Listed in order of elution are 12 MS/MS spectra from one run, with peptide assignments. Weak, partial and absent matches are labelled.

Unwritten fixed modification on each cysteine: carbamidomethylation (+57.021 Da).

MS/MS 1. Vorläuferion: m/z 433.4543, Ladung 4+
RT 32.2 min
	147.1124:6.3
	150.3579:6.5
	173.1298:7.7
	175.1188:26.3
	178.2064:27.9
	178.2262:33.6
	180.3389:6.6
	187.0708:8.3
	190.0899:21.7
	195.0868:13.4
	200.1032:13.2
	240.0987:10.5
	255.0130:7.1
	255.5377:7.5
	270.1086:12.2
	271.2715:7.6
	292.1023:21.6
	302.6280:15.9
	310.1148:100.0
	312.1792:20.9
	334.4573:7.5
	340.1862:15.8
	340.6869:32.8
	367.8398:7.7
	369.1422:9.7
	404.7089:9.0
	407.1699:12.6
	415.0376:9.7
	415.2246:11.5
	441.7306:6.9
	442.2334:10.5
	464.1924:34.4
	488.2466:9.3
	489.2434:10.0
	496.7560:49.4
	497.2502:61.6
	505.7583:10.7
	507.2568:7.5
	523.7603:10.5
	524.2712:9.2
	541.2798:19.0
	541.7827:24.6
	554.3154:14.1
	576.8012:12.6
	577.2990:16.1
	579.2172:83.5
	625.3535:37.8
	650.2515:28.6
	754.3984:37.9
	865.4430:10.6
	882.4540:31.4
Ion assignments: 175.1188 is y1 | 187.0708 is int DA | 195.0868 is b2 | 200.1032 is int AQ | 270.1086 is int GDP | 292.1023 is b3-H2O | 310.1148 is b3 | 312.1792 is y2 | 407.1699 is b4 | 441.7306 is y6++ | 464.1924 is b5 | 496.7560 is y7-H2O++ | 497.2502 is y7-NH3++ | 505.7583 is y7++ | 541.2798 is y8++ | 541.7827 is y8++ isotope | 554.3154 is y3 | 576.8012 is y9++ | 577.2990 is y9++ isotope | 579.2172 is b6 | 625.3535 is y4 | 650.2515 is b7 | 754.3984 is y5 | 882.4540 is y6
Sequence: HGDPGDAAQQEAK(+114.04)HR
Assignment confidence: 99%
Cleavages seen: 13 of 14; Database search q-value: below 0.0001; Taxon: Homo sapiens; Order not shown by the fragments: H1-G2

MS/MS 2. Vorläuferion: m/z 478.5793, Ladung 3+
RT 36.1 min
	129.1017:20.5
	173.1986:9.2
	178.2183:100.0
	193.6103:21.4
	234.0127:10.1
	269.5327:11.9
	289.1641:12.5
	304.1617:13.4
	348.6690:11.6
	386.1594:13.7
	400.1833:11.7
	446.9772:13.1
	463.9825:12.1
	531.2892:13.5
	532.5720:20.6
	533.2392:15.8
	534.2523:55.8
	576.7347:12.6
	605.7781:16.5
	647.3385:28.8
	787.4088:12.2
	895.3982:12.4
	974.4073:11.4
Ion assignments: 304.1617 is y2 | 531.2892 is y8++ | 534.2523 is y4 | 647.3385 is y5 | 787.4088 is b6
Sequence: DKEATK(+114.04)LTEER
Assignment confidence: 70%
Also possible: DK(+114.04)EATKLTEER (prob. 20%)
Taxon: Homo sapiens

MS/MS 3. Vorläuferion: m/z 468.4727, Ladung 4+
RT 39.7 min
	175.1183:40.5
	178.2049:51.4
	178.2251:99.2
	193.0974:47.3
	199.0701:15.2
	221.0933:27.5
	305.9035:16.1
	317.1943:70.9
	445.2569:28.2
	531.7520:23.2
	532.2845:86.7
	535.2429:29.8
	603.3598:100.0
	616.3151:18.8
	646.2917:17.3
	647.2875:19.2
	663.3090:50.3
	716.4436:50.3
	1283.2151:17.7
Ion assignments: 175.1183 is y1 | 317.1943 is y3 | 445.2569 is y4 | 532.2845 is y5 | 535.2429 is b4 | 646.2917 is b5-NH3 | 663.3090 is b5
Sequence: KQYDQFGDDK(+114.04)SQAAR
Assignment confidence: 90%
Cleavages seen: 6 of 14; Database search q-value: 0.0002; Taxon: Homo sapiens; Order not shown by the fragments: K1-D4, F6-K10

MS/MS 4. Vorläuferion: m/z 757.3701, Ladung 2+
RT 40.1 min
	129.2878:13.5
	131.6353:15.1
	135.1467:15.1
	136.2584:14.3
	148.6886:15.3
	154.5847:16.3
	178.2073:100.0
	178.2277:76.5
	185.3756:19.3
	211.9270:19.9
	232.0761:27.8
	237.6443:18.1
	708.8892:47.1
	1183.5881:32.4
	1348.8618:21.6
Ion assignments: 232.0761 is b2 | 1183.5881 is y9
Sequence: CAVSSK(+114.04)YQTVEK
Assignment confidence: 55%
Also possible: CAVSSKYQTVEK(+114.04) (prob. 5%)

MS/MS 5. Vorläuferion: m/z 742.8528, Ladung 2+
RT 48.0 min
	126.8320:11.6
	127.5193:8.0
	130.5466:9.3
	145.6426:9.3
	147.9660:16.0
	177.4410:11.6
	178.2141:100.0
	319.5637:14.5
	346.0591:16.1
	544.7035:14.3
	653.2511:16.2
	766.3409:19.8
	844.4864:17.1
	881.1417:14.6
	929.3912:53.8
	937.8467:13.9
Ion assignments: 653.2511 is y5 | 766.3409 is y6 | 929.3912 is y7
Sequence: LEAK(+114.04)YLCSACR
Assignment confidence: 90%
Cleavages seen: 3 of 10; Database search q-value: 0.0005; Taxon: Homo sapiens; Order not shown by the fragments: L1-K4, C7-R11

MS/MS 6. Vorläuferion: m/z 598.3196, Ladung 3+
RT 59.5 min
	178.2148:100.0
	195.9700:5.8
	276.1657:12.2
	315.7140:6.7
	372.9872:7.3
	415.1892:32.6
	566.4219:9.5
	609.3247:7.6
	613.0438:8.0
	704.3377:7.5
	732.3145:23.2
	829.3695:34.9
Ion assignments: 276.1657 is y2 | 415.1892 is y7++ | 732.3145 is y6 | 829.3695 is y7
Sequence: AVVK(+114.04)EPLLPPEDDTR
Assignment confidence: 60%

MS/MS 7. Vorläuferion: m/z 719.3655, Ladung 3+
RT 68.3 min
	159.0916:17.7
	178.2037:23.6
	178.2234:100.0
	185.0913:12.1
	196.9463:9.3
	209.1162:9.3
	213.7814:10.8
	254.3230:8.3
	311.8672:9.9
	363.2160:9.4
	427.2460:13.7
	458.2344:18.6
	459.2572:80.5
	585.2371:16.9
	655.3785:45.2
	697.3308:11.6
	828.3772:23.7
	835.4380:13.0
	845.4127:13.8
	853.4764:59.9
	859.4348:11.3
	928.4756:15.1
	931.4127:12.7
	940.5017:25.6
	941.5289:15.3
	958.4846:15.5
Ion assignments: 159.0916 is imm W | 185.0913 is int SP | 427.2460 is y8++ | 458.2344 is int K(+114.04)QS | 459.2572 is y4 | 585.2371 is b5-NH3 | 655.3785 is y6 | 697.3308 is b6-H2O | 828.3772 is b7-H2O | 835.4380 is y14++ | 853.4764 is y8 | 928.4756 is y15++ | 940.5017 is y9
Sequence: QTAWDLMK(+114.04)QSPTPVPTNK
Assignment confidence: 90%
Cleavages seen: 6 of 17; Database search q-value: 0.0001; Taxon: Homo sapiens; Order not shown by the fragments: Q1-A3, D5-Q9, P11-T12, P13-V14, P15-K18

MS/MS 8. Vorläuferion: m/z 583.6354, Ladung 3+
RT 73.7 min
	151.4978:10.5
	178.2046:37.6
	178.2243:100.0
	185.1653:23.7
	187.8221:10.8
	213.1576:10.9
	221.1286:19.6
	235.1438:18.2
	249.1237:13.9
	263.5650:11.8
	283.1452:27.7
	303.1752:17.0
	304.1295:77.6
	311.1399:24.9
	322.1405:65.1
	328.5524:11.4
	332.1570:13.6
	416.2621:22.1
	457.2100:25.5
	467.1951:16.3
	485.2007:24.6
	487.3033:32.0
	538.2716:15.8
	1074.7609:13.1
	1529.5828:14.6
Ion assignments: 185.1653 is a2 | 213.1576 is b2 | 303.1752 is y3 | 416.2621 is y4 | 487.3033 is y5
Sequence: VIK(+114.04)FCGWEQALGAR
Assignment confidence: 90%
Cleavages seen: 4 of 13; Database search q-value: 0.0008; Taxon: Homo sapiens; Order not shown by the fragments: V1-I2, K3-Q9, G12-R14

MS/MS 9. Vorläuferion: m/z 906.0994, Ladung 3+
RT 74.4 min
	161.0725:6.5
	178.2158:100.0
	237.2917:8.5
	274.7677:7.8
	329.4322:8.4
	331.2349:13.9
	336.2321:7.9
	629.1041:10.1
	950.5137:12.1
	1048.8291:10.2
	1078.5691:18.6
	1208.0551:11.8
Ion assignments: 161.0725 is a2 | 331.2349 is y3 | 950.5137 is y8 | 1078.5691 is y9 | 1208.0551 is y20++
Sequence: GMISSSK(+114.04)TDDLTCQQEETFLLAK
Assignment confidence: 60%

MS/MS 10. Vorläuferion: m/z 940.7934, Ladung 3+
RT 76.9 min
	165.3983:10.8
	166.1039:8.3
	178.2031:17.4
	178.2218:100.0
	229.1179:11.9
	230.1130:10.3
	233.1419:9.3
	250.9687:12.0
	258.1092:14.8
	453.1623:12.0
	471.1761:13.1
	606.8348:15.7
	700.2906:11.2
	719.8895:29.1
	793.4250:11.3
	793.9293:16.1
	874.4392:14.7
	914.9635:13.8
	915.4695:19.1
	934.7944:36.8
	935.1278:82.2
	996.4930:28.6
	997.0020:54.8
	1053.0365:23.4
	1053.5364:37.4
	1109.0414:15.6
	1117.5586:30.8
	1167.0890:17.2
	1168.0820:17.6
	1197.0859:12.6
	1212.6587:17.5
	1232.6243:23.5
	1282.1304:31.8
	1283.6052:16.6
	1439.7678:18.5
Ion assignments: 229.1179 is int EV | 230.1130 is a2 | 258.1092 is b2 | 471.1761 is b4-NH3 | 606.8348 is y9++ | 719.8895 is y11++ | 793.4250 is y12++ | 793.9293 is y12++ isotope | 874.4392 is y6 | 914.9635 is y14++ | 915.4695 is y14++ isotope | 934.7944 is precursor-H2O+++ | 935.1278 is precursor-NH3+++ | 996.4930 is y15++ | 997.0020 is y15++ isotope | 1053.0365 is y16++ | 1053.5364 is y16++ isotope | 1109.0414 is y17-NH3++ | 1117.5586 is y17++ | 1167.0890 is y18++ | 1212.6587 is y9 | 1282.1304 is y20++
Sequence: QETEVELYNEFPEPIKLDK(+114.04)NDR
Assignment confidence: 85%
Cleavages seen: 10 of 21; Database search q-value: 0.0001; Taxon: Homo sapiens; Order not shown by the fragments: Q1-E2, T3-E4, N9-E10, P12-E13, P14-K16, L17-R22

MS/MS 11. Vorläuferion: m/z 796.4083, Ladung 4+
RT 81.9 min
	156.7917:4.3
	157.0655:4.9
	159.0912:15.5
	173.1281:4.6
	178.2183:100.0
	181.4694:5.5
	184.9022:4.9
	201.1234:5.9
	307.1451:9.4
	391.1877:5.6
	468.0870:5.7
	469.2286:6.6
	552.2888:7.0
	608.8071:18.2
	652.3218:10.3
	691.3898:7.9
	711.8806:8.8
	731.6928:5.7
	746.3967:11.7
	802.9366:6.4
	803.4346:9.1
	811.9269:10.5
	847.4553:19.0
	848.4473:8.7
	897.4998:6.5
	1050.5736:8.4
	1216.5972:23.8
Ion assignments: 159.0912 is imm W | 173.1281 is int SL-CO | 201.1234 is int SL | 307.1451 is y2 | 608.8071 is y11++ | 652.3218 is y12++ | 691.3898 is y6 | 711.8806 is b11++ | 746.3967 is b12-H2O++ | 802.9366 is b13-H2O++ | 803.4346 is b13-NH3++ | 811.9269 is b13++ | 847.4553 is b14++ | 1216.5972 is y11
Sequence: LK(+114.04)LQGHQDQIFSLAWSPDGQQLATVCK
Assignment confidence: 90%
Cleavages seen: 7 of 26; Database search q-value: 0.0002; Taxon: Homo sapiens; Order not shown by the fragments: L1-F11, S12-L13, P17-Q21, L22-V25, C26-K27

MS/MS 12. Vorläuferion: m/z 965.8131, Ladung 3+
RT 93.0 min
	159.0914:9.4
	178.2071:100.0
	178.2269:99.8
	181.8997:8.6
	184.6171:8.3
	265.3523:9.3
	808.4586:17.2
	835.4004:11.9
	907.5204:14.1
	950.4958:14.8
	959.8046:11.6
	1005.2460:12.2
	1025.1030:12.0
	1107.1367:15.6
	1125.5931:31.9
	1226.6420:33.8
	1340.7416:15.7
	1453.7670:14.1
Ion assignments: 808.4586 is y5 | 835.4004 is b15++ | 907.5204 is y6 | 959.8046 is precursor-H2O+++ | 1125.5931 is y8 | 1226.6420 is y9 | 1453.7670 is y11
Sequence: DMTPLKPAEMQEANLTSMVLFMK(+114.04)R
Assignment confidence: 60%

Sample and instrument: Organism(s): Homo sapiens. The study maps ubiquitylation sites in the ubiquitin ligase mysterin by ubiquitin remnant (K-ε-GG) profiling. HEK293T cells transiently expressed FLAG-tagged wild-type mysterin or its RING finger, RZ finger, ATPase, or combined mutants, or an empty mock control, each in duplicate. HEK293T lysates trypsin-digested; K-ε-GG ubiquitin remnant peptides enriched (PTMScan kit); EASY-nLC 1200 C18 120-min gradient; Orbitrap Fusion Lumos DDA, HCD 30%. Recorded for this sample: strain: HEK293T; material: cells; extract: K-ε-GG ubiquitin remnant peptide enrichment. The proteins were cleaved with trypsin. Spectra were acquired by HCD fragmentation; the instrument was Orbitrap Fusion Lumos.